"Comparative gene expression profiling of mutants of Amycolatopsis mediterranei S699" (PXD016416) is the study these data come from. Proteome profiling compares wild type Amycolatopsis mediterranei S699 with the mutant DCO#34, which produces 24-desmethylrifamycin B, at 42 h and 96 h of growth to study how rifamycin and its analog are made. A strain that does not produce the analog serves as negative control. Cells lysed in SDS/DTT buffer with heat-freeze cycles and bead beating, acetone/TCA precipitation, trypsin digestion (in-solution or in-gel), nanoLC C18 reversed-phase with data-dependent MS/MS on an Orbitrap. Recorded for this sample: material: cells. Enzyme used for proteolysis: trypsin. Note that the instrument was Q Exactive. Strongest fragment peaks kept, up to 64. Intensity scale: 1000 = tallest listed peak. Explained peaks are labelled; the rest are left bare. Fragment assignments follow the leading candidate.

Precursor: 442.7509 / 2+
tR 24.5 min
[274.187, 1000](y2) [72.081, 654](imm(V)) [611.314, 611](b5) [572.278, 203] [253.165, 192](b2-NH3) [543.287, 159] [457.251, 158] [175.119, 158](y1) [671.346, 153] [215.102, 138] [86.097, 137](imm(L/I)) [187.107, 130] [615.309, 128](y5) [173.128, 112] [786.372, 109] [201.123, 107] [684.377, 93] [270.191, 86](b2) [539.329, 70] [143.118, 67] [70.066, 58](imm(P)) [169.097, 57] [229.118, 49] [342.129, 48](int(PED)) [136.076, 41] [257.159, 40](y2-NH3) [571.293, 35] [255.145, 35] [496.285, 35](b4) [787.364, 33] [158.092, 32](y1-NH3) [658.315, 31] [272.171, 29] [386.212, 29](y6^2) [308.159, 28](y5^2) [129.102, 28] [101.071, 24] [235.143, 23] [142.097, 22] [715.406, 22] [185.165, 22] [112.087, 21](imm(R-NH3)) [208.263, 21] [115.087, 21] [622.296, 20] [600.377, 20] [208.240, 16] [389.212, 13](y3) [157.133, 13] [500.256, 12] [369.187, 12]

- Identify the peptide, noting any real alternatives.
  LRPEDVR (prob. 99%)
Likely co-fragmented peptide: VDVDANPR/2 at m/z 443.22, with b2 215.102, y2 272.171, y4 457.251, y5 572.278, y6 671.346, y7 786.372